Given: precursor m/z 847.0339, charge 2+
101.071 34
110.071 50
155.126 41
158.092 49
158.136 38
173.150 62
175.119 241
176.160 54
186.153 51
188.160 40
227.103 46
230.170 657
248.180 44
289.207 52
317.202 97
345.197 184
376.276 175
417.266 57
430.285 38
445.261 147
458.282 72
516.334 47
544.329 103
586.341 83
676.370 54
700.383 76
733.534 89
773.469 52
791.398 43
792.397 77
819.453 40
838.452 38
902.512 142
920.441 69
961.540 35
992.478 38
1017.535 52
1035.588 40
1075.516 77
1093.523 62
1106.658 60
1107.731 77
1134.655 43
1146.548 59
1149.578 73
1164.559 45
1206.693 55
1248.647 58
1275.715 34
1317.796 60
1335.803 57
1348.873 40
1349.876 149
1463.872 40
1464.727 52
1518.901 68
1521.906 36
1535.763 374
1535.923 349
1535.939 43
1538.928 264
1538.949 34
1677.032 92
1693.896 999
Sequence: [+229.1629]-DLQNFLK[+229.1629]K[+229.1629] [99%]
Mods: a TMT 6/10/11-plex tag on the N-terminus, a TMT 6/10/11-plex tag on K7 and a TMT 6/10/11-plex tag on K8 | Formula: C70[13C]12H136N15[15N]3O19 | Precursor error: -0.6 ppm | Bonds covered: 6 of 7 | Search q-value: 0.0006 | Species: Homo sapiens | Observed mass: 1692.053 Da
Fragment assignments:
101.071 34 Imm-Q
110.071 50 ?
155.126 41 ?
158.092 49 ?
158.136 38 ?
173.150 62 ?
175.119 241 ?
176.160 54 ?
186.153 51 ?
188.160 40 ?
227.103 46 ?
230.170 657 tag ion
248.180 44 ?
289.207 52 ?
317.202 97 a1
345.197 184 b1
376.276 175 y1
417.266 57 ?
430.285 38 a2
445.261 147 ?
458.282 72 b2
516.334 47 ?
544.329 103 ?
586.341 83 b3
676.370 54 ?
700.383 76 b4
733.534 89 y2
773.469 52 ?
791.398 43 ?
792.397 77 ?
819.453 40 ?
838.452 38 ?
902.512 142 ?
920.441 69 ?
961.540 35 ?
992.478 38 ?
1017.535 52 ?
1035.588 40 ?
1075.516 77 ?
1093.523 62 ?
1106.658 60 ?
1107.731 77 y5
1134.655 43 ?
1146.548 59 ?
1149.578 73 ?
1164.559 45 ?
1206.693 55 ?
1248.647 58 ?
1275.715 34 ?
1317.796 60 b7
1335.803 57 ?
1348.873 40 y7
1349.876 149 ?
1463.872 40 ?
1464.727 52 ?
1518.901 68 ?
1521.906 36 ?
1535.763 374 ?
1535.923 349 ?
1535.939 43 ?
1538.928 264 ?
1538.949 34 ?
1677.032 92 ?
1693.896 999 ?

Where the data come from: The biological source of the sample is Homo sapiens. The sample: material: esophageal biopsy; multiplexed: Barrett's esophagus, paired adjacent normal and non-Barrett's control biopsies. Protease used: trypsin. The data come from Q Exactive HF-X. Charge deconvolution was applied to those fragments whose charge was readable.